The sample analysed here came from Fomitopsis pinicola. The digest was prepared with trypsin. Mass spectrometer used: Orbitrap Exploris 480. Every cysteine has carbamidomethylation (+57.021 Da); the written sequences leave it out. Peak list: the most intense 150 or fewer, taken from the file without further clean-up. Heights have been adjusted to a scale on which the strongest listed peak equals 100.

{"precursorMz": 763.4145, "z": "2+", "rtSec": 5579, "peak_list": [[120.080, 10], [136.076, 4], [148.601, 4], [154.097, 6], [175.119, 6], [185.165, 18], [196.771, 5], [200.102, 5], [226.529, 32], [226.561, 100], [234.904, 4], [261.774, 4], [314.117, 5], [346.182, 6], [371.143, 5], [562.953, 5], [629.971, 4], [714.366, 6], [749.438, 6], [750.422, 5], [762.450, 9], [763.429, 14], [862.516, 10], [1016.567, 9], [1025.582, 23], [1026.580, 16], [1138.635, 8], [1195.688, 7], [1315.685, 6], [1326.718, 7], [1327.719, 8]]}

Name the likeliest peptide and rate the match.
QAMGIYLTNFLVR (99%)

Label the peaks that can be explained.
y1	175.119
y6	749.438
y7	862.516
y8	1025.582
y10	1195.688
y11	1326.718
b2	200.102
b3-NH3	314.117
b4-NH3	371.143
imm F	120.080
imm Y	136.076
y8 isotope	1026.580
y11 isotope	1327.719